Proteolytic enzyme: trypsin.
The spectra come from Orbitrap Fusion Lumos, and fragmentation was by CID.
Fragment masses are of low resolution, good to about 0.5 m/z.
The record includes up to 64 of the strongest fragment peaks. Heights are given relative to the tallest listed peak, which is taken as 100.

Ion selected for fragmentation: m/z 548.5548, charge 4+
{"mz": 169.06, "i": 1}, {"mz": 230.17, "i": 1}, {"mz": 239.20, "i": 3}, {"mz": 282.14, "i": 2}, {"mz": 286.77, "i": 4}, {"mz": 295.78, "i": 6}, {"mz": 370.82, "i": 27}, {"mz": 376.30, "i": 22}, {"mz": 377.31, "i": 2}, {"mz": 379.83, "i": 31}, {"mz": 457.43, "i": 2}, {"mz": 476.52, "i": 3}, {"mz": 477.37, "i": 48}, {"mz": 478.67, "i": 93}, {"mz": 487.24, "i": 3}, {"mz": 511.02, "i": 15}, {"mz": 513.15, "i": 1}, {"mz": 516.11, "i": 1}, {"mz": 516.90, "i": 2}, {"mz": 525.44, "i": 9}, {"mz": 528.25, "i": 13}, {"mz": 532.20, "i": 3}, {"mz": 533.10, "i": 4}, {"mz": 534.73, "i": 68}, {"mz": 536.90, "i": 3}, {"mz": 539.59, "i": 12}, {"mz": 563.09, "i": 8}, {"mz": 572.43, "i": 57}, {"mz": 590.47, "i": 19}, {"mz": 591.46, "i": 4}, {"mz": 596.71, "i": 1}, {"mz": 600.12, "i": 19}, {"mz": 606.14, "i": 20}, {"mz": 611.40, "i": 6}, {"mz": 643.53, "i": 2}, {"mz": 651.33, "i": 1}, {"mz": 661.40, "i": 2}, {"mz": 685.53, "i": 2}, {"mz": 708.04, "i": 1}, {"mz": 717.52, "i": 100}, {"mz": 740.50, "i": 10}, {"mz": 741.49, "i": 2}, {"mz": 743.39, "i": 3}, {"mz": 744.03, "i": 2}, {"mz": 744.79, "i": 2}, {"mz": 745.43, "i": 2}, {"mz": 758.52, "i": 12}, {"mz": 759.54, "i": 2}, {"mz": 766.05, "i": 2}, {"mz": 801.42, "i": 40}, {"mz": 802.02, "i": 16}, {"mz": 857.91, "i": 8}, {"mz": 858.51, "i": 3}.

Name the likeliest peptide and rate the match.
1. [TMT6plex]-ELLSM[Oxidation]HHQPDPALTK[TMT6plex] [99%]

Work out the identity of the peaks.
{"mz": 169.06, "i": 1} unassigned, {"mz": 230.17, "i": 1} unassigned, {"mz": 239.20, "i": 3} y2++, {"mz": 282.14, "i": 2} unassigned, {"mz": 286.77, "i": 4} unassigned, {"mz": 295.78, "i": 6} y3++, {"mz": 370.82, "i": 27} unassigned, {"mz": 376.30, "i": 22} y1, {"mz": 377.31, "i": 2} y1 13C, {"mz": 379.83, "i": 31} y5++, {"mz": 457.43, "i": 2} unassigned, {"mz": 476.52, "i": 3} unassigned, {"mz": 477.37, "i": 48} y2, {"mz": 478.67, "i": 93} b10+++ or b6++, {"mz": 487.24, "i": 3} unassigned, {"mz": 511.02, "i": 15} b11+++, {"mz": 513.15, "i": 1} unassigned, {"mz": 516.11, "i": 1} unassigned, {"mz": 516.90, "i": 2} unassigned, {"mz": 525.44, "i": 9} unassigned, {"mz": 528.25, "i": 13} unassigned, {"mz": 532.20, "i": 3} unassigned, {"mz": 533.10, "i": 4} unassigned, {"mz": 534.73, "i": 68} b12+++, {"mz": 536.90, "i": 3} unassigned, {"mz": 539.59, "i": 12} unassigned, {"mz": 563.09, "i": 8} unassigned, {"mz": 572.43, "i": 57} b13+++ or y3-H2O, {"mz": 590.47, "i": 19} y3, {"mz": 591.46, "i": 4} y3 13C, {"mz": 596.71, "i": 1} unassigned, {"mz": 600.12, "i": 19} unassigned, {"mz": 606.14, "i": 20} unassigned, {"mz": 611.40, "i": 6} b8++, {"mz": 643.53, "i": 2} y4-H2O, {"mz": 651.33, "i": 1} unassigned, {"mz": 661.40, "i": 2} unassigned, {"mz": 685.53, "i": 2} unassigned, {"mz": 708.04, "i": 1} unassigned, {"mz": 717.52, "i": 100} b10++, {"mz": 740.50, "i": 10} y5-H2O, {"mz": 741.49, "i": 2} y5-H2O 13C, {"mz": 743.39, "i": 3} unassigned, {"mz": 744.03, "i": 2} unassigned, {"mz": 744.79, "i": 2} unassigned, {"mz": 745.43, "i": 2} unassigned, {"mz": 758.52, "i": 12} y5, {"mz": 759.54, "i": 2} y5 13C, {"mz": 766.05, "i": 2} unassigned, {"mz": 801.42, "i": 40} b12++, {"mz": 802.02, "i": 16} unassigned, {"mz": 857.91, "i": 8} b13++, {"mz": 858.51, "i": 3} unassigned.